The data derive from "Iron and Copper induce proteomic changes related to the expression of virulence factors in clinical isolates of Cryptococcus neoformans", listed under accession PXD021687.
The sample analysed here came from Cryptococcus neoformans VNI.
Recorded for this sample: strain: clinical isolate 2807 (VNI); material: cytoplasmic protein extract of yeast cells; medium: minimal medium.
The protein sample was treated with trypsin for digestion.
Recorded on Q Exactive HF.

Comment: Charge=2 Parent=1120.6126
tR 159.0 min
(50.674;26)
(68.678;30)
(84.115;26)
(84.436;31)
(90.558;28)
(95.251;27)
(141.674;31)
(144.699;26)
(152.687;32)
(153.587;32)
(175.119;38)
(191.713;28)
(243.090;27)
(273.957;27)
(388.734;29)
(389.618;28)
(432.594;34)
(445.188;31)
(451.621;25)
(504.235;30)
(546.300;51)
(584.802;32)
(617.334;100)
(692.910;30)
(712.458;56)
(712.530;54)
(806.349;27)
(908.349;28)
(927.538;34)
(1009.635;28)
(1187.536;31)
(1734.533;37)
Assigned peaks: y6 (617.334), y5 (546.300), y1 (175.119), b4 (445.188)
Candidates, best first:
#1 SELDELSSLLQVPLVAGTVNR, probability 60%
Neutral mass: 2239.211 Da